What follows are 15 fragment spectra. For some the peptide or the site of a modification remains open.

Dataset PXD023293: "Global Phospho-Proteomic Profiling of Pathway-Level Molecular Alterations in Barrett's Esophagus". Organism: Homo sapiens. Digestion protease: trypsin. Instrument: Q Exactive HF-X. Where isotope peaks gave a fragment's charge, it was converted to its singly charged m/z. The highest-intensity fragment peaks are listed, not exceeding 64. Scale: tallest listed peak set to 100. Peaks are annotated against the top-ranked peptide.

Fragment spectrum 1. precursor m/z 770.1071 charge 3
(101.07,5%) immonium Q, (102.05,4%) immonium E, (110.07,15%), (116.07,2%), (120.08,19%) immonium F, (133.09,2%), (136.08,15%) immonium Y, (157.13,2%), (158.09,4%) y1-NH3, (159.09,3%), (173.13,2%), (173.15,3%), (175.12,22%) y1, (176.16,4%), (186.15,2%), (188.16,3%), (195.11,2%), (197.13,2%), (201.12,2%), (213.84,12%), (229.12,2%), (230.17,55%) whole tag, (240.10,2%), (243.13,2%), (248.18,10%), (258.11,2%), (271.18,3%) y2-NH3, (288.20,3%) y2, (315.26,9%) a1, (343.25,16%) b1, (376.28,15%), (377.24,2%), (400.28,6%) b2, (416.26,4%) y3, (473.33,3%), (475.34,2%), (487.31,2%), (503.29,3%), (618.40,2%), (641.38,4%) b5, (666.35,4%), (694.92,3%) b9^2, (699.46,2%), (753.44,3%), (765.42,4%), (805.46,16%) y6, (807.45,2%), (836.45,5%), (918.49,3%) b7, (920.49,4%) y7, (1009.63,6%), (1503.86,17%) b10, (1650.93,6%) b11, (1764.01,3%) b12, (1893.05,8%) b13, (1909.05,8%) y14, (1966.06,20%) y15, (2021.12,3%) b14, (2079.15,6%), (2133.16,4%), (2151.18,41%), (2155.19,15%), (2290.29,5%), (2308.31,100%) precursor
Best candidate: [+229.1629]-LGPGSYNLK[+229.1629]DFLEQLR
Estimated probability: 0.99
Chemical formula: C100[13C]8H172N24[15N]2O29
Explained intensity: 64%
Stretches of unproven order: P3-S5, Y6-N7, L8-K9

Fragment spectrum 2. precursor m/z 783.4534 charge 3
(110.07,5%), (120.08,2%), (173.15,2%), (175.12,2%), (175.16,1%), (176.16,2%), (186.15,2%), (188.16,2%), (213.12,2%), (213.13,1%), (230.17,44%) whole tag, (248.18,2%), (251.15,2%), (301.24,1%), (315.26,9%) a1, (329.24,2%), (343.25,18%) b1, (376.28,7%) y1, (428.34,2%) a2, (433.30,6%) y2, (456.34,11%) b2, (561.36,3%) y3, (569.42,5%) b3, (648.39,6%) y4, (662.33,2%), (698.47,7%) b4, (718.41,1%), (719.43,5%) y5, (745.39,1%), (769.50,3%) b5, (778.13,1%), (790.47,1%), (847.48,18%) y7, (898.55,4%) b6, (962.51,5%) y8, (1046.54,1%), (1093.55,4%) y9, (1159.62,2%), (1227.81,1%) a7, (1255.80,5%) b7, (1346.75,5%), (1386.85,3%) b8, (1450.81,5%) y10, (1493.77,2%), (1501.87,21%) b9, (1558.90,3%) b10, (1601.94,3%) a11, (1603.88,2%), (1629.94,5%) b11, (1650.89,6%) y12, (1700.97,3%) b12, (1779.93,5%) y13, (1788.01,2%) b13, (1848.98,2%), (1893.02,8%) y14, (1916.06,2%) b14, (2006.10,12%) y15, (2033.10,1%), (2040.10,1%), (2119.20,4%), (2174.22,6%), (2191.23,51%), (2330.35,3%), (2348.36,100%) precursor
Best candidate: [+229.1629]-IILEAEK[+229.1629]MDGAASQGK[+229.1629]
Estimated probability: 0.99
Chemical formula: C94[13C]12H181N22[15N]3O31S
Explained intensity: 74%
Stretches of unproven order: none

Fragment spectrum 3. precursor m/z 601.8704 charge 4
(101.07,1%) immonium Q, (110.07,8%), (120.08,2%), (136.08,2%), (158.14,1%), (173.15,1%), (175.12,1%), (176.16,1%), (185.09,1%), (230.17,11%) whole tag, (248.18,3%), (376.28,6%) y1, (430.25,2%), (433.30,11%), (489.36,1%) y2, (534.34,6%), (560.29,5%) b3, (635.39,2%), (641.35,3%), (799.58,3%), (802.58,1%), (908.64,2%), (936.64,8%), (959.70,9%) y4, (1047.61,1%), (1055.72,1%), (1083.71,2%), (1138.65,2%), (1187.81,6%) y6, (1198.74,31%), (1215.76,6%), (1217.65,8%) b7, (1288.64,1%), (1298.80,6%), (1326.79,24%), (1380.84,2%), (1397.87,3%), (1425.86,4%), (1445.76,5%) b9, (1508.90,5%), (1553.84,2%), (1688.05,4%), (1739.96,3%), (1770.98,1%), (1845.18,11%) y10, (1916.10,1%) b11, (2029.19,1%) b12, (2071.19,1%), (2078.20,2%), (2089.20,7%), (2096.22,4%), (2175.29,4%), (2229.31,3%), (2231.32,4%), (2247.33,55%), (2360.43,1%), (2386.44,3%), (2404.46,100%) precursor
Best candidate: [+229.1629]-NTDGK[+229.1629]QDLDK[+229.1629]LIK[+229.1629]
Estimated probability: 0.90
Chemical formula: C95[13C]16H190N22[15N]4O31
Explained intensity: 41%
Stretches of unproven order: N1-D3, G4-D7, L8-D9, K10-L11

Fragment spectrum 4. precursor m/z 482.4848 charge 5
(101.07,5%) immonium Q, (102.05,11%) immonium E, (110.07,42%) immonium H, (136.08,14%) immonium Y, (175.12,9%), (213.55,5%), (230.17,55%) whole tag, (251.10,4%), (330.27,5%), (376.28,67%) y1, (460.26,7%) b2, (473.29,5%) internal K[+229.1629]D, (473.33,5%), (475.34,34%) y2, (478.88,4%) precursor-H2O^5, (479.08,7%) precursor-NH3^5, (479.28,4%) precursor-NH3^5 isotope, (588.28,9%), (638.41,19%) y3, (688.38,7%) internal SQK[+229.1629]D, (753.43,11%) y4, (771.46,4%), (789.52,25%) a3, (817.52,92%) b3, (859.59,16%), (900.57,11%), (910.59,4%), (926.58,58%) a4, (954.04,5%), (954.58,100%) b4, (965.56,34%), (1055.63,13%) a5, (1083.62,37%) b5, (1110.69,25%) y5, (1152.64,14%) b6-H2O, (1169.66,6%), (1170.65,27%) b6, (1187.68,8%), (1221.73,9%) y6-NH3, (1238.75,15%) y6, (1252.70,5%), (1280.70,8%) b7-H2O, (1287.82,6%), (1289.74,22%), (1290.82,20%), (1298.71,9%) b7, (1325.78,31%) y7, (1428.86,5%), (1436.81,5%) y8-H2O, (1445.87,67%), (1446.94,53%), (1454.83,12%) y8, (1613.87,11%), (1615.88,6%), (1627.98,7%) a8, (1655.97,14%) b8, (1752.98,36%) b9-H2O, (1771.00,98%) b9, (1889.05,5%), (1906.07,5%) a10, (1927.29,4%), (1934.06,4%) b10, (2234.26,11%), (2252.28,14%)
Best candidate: [+229.1629]-TEK[+229.1629]HESQK[+229.1629]DYVK[+229.1629]
Estimated probability: 0.99
Chemical formula: C96[13C]16H182N22[15N]4O31
Explained intensity: 73%
Stretches of unproven order: T1-E2

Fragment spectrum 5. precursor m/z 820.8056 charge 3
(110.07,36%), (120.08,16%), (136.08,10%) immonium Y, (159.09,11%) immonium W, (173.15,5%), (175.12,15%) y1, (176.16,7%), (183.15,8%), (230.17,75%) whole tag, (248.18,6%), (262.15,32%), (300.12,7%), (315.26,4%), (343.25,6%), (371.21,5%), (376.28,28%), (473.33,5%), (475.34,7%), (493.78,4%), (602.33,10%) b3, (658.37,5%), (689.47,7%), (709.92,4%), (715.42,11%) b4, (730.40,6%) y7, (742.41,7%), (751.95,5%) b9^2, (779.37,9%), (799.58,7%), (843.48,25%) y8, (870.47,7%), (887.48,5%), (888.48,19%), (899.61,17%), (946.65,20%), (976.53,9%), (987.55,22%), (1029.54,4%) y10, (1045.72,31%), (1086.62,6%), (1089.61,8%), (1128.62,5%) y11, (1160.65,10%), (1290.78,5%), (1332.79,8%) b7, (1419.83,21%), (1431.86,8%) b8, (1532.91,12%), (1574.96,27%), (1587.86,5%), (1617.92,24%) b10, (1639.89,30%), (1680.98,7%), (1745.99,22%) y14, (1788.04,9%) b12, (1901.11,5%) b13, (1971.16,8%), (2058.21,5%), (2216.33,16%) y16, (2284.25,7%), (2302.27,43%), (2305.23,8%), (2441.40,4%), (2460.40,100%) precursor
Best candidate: [+42.0106]-SDK[+229.1629]LPYK[+229.1629]VADIGLAAWGR
Estimated probability: 0.99
Chemical formula: C108[13C]8H184N26[15N]2O30
Explained intensity: 40%
Stretches of unproven order: S1-D2, P5-K7, A14-G17

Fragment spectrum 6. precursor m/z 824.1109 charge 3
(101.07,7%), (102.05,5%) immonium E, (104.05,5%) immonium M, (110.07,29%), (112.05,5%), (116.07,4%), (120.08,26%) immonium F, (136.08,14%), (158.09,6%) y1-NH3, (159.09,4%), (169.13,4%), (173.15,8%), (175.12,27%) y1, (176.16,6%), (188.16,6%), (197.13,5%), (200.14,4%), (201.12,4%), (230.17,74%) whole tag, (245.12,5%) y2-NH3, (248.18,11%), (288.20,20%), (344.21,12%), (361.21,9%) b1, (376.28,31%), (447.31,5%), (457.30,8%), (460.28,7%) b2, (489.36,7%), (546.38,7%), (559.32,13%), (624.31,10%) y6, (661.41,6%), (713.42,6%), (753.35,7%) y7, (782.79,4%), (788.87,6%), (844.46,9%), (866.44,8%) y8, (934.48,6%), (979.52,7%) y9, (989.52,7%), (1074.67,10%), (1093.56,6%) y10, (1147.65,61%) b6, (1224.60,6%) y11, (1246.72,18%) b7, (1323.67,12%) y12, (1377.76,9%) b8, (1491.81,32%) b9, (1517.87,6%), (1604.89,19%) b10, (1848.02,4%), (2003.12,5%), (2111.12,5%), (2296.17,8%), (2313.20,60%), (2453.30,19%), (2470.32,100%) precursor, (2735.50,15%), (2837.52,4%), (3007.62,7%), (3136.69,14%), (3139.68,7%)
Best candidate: [+229.1629]-MVTK[+229.1629]NDVMNLLESAGFSR
Estimated probability: 0.99
Chemical formula: C101[13C]8H182N26[15N]2O32S2
Explained intensity: 52%
Stretches of unproven order: T3-D6, S13-S17

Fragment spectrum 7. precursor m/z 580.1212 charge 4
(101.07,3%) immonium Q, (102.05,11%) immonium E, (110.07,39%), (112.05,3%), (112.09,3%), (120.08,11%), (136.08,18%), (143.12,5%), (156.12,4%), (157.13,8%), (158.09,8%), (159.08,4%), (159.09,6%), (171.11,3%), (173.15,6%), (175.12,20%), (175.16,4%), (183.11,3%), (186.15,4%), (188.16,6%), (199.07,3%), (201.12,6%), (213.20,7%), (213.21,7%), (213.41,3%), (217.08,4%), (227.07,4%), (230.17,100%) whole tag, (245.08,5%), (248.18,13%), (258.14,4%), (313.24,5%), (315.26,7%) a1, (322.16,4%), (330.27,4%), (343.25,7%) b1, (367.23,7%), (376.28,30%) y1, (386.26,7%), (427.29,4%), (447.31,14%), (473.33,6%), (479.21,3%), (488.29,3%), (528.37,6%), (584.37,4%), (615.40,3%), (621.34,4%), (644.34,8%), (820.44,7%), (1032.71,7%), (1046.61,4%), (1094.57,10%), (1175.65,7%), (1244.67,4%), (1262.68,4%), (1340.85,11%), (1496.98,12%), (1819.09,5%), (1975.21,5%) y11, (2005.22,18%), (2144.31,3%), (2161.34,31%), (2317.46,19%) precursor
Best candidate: [+229.1629]-IGQLSEK[+229.1629]EIQK[+229.1629]K[+229.1629]
Estimated probability: 0.60

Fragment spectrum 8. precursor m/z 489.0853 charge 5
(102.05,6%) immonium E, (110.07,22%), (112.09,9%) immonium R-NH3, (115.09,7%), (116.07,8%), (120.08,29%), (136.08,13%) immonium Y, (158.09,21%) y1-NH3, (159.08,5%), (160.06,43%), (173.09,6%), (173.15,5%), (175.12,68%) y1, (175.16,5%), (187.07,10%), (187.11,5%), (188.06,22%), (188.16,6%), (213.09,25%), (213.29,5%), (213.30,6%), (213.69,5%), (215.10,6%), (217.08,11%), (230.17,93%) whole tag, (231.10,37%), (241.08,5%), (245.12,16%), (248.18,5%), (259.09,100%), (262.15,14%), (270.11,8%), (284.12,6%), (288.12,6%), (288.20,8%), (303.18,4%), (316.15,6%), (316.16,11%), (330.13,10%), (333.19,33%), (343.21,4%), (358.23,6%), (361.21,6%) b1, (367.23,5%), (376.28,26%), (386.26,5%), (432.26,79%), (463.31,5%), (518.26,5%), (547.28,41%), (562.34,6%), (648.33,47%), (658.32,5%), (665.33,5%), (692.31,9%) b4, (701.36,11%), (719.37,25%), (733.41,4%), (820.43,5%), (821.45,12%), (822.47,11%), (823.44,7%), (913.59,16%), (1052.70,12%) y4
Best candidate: [+229.1629]-MSEDK[+229.1629]PQDYK[+229.1629]K[+229.1629]R
Estimated probability: 0.90
Chemical formula: C96[13C]16H185N23[15N]4O30S
Explained intensity: 22%
Stretches of unproven order: S2-D4, K5-D8, Y9-K11

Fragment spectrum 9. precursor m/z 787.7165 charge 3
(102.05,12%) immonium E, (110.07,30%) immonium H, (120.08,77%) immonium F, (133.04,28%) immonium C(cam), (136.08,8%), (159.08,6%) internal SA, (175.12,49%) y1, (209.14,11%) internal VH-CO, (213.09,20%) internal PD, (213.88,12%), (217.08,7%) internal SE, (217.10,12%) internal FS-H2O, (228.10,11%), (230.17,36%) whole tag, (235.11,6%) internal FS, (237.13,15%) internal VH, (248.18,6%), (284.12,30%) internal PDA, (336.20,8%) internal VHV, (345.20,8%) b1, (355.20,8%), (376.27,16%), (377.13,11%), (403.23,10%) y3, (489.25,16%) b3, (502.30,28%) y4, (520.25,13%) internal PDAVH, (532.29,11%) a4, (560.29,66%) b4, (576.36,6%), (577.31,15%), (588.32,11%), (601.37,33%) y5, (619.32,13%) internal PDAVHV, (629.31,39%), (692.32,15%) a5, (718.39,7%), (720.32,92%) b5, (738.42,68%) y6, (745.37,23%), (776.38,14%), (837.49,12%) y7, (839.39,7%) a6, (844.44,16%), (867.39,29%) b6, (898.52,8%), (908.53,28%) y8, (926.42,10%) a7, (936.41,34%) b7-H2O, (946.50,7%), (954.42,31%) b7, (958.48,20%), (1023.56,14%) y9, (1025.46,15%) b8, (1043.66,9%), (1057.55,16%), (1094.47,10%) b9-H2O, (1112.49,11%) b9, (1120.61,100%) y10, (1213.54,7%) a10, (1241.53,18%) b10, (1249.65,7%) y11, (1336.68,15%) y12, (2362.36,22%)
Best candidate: [+229.1629]-DSGAC[+57.0215]FSASEPDAVHVVLDR
Estimated probability: 0.99
Chemical formula: C97[13C]4H158N27[15N]O35S
Explained intensity: 79%
Stretches of unproven order: S2-G3, L18-D19

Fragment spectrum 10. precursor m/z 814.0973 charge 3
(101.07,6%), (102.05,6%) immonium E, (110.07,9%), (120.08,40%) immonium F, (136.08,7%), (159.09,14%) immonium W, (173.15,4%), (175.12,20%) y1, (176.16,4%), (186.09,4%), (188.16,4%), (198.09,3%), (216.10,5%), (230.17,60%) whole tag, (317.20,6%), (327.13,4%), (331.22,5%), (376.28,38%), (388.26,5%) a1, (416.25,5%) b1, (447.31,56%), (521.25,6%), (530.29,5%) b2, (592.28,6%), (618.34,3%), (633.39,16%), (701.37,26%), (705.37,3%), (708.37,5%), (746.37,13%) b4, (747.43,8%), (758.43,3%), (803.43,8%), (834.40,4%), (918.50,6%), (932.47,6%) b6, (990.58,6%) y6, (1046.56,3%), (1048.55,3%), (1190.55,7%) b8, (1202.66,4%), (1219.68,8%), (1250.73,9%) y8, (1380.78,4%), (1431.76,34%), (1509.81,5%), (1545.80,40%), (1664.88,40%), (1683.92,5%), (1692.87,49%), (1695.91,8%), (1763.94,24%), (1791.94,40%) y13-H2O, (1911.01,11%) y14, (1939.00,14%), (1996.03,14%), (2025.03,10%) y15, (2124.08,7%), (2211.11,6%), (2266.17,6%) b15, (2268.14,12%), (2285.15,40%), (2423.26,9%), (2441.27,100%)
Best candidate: [+229.1629]-WNTDSVEEFLSEK[+229.1629]LER
Estimated probability: 0.90
Chemical formula: C103[13C]8H172N24[15N]2O35
Explained intensity: 28%
Stretches of unproven order: T3-D4, S5-V6, F9-L10, S11-E15

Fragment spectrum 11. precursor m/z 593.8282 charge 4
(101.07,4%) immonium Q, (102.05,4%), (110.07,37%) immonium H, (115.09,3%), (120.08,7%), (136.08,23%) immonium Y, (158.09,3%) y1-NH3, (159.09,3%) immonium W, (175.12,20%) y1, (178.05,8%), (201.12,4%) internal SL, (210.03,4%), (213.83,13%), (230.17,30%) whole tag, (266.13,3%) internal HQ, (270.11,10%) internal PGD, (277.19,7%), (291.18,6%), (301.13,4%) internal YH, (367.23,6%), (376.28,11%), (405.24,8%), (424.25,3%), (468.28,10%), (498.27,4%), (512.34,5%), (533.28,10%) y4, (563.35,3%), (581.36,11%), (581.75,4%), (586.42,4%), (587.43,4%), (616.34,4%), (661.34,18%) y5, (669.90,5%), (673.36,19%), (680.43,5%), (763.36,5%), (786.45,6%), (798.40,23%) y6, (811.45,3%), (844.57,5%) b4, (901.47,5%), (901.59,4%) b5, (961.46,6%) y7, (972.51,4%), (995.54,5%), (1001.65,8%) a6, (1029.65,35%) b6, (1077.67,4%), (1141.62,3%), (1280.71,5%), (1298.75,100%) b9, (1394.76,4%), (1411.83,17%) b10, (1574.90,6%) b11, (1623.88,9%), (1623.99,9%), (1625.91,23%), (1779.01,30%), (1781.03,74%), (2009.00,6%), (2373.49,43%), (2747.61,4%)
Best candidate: [+229.1629]-GSLK[+229.1629]GQPGDIYHQTWAR
Estimated probability: 0.99
Chemical formula: C101[13C]8H168N28[15N]2O29
Explained intensity: 48%
Stretches of unproven order: G1-K4, P7-D9, T14-A16

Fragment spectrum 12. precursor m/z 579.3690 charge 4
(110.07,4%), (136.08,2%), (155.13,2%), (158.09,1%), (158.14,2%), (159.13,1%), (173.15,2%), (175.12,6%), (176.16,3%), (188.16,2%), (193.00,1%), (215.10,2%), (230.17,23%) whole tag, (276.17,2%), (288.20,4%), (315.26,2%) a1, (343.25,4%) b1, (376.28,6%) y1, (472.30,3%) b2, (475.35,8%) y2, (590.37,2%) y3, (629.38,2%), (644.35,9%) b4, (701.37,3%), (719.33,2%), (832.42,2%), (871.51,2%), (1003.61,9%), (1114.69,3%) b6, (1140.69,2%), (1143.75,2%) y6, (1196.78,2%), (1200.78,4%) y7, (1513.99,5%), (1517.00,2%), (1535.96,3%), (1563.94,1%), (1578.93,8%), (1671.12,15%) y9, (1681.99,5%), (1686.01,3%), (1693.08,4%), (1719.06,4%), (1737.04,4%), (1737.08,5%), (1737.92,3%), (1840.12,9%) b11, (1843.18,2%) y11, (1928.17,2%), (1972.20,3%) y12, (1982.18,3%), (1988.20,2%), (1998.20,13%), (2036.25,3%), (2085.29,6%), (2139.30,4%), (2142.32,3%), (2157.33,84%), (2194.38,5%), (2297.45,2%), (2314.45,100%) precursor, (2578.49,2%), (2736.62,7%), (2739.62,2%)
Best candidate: [+229.1629]-LEGDLK[+229.1629]GPK[+229.1629]VDVK[+229.1629]
Estimated probability: 0.99
Chemical formula: C94[13C]16H188N20[15N]4O28
Explained intensity: 44%
Stretches of unproven order: G3-D4, L5-K6, P8-V10

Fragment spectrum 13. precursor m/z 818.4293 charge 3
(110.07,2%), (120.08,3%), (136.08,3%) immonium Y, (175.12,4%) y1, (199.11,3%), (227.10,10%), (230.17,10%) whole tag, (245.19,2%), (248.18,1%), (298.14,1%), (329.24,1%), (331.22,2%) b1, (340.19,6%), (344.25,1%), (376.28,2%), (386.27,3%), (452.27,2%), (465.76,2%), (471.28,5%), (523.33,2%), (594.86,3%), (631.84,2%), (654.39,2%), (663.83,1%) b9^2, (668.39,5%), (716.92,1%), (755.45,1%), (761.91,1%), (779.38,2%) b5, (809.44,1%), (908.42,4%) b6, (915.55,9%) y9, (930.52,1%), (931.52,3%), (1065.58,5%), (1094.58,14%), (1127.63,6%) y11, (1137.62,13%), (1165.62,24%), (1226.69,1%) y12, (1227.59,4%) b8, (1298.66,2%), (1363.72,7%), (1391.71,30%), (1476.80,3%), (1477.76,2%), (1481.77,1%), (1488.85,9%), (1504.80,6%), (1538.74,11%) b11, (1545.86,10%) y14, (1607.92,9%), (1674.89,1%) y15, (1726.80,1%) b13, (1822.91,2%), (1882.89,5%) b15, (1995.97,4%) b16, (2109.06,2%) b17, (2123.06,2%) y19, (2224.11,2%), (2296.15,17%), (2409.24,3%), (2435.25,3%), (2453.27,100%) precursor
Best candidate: [+229.1629]-TSMTEEYRVPDGMVGLIIGR
Estimated probability: 0.99
Chemical formula: C103[13C]4H178N27[15N]O33S2
Explained intensity: 46%
Stretches of unproven order: S2-E5, Y7-R8, P10-D11, G12-M13, V14-G15, I18-G19

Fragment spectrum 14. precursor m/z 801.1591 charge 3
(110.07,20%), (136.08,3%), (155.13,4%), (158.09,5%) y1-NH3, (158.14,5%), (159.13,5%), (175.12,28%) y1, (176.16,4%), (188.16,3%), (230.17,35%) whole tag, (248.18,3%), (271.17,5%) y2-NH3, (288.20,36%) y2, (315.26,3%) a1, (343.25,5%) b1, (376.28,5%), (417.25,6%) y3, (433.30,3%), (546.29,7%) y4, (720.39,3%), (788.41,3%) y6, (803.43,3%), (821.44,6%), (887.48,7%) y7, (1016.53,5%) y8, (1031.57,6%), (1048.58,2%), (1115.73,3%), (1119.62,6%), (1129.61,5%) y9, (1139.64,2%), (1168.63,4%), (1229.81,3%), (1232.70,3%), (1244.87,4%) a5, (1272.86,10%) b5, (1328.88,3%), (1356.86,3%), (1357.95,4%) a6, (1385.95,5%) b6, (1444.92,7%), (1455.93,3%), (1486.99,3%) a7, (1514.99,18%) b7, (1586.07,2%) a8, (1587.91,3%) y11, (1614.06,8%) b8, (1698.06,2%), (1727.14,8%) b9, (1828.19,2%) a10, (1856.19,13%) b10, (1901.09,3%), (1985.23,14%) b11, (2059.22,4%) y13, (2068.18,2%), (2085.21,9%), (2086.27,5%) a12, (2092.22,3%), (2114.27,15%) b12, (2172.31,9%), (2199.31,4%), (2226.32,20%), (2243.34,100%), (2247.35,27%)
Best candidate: [+229.1629]-LK[+229.1629]NTK[+229.1629]IEVLEEELR
Estimated probability: 0.99
Chemical formula: C99[13C]12H192N23[15N]3O31
Explained intensity: 48%
Stretches of unproven order: K2-N3, T4-K5

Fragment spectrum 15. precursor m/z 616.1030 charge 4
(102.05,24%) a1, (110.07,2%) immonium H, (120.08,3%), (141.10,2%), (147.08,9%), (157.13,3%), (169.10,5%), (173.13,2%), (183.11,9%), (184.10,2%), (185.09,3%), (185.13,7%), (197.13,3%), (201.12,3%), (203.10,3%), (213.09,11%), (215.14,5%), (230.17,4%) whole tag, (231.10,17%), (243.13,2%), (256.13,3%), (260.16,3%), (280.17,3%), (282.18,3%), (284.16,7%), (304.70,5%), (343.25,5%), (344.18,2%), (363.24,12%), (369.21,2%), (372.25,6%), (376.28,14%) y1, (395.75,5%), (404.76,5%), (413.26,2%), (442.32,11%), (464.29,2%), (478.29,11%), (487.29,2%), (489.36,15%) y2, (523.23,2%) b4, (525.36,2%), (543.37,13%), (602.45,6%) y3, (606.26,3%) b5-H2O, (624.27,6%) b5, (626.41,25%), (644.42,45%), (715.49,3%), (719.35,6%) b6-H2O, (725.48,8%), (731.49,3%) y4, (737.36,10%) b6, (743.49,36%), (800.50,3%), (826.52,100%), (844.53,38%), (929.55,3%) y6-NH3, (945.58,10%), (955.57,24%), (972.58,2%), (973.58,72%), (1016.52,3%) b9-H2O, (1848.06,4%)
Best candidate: [+42.0106]-SQQHTLPVTLSPALSQELLK[+229.1629]
Estimated probability: 0.90
Chemical formula: C107[13C]4H186N27[15N]O34
Explained intensity: 15%
Stretches of unproven order: S1-H4, P7-Q16